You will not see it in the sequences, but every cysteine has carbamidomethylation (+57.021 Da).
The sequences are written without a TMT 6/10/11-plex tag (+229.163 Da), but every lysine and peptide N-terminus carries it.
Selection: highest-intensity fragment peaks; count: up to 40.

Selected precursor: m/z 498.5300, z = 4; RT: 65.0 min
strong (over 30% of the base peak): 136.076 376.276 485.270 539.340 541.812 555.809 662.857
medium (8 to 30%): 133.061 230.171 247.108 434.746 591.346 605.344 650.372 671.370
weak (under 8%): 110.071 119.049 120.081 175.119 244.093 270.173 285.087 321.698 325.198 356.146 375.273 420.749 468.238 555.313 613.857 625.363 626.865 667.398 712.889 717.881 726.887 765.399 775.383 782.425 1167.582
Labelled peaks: 136.076 [immonium Y]; 230.171 [whole tag]; 244.093 [internal DQ]; 270.173 [y2++]; 321.698 [b4++]; 356.146 [internal PEE]; 376.276 [y1+]; 434.746 [b6++]; 539.340 [y2+]; 555.809 [b8++]; 605.344 [b9++]; 625.363 [b4-NH3+]; 650.372 [y3-NH3+]; 662.857 [b10++]; 667.398 [y3+]; 717.881 [b11-H2O++]; 726.887 [b11++]; 765.399 [y4-NH3+]; 782.425 [y4+]
Sequence: AGQRPEELVDQYK
Confidence in the match: 99%
PTMs: only the fixed ones | Precursor error: +1.0 ppm | Protein match: NAD(P)H-quinone oxidoreductase subunit I (ndhI, Q31NJ5) | Location: 181-193 | Protein's organism: Synechococcus elongatus | Precursor neutral mass: 1990.091 Da | Residues the ladder does not order: A1-R4, P5-E6, E7-L8

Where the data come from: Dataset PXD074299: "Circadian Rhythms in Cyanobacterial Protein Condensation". This sample is of Synechococcus elongatus PCC 7942 = FACHB-805 origin. The sample: strain: PCC 7942; time: dawn; extract: insoluble pellet fraction. Digested with trypsin. The mass spectrometer used was Orbitrap Fusion Lumos, with HCD as the fragmentation method.